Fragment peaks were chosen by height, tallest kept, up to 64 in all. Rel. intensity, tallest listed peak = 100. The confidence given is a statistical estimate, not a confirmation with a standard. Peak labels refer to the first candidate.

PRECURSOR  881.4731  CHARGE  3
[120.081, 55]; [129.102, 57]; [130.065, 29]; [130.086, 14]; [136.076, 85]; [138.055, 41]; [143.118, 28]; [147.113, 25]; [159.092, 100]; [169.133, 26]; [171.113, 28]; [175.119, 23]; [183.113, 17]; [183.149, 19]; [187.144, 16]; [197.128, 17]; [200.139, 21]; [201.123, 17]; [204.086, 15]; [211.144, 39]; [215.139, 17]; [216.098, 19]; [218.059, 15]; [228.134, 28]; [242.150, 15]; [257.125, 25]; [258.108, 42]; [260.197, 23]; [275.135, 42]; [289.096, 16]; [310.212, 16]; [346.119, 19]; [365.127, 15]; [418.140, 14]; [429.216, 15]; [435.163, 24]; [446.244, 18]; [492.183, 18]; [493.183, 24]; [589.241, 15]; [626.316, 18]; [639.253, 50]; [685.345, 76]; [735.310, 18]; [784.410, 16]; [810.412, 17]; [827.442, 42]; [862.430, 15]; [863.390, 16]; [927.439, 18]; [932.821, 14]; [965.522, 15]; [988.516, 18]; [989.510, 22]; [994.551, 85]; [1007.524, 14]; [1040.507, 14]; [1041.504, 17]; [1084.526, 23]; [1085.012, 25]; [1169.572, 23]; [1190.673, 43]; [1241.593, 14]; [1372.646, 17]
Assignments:
ion	m/z
y1 +R	175.119
y6	685.345
y7 +V	784.410
y9 +PL	994.551
y11 +PV	1190.673
b9	827.442
b9-17	810.412
int AAN	257.125
int VPL	310.212
int PAIQTD	626.316
immonium F	120.081
First choice: APAFAAANIPAIQTDPVPLVPVC(cam)PGR, 60%
Precursor neutral mass: 2641.397 Da

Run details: The sample comes from Dicentrarchus labrax. Sample details: material: blood serum. Protein cleavage by trypsin. The mass spectrometer was Orbitrap Exploris 480.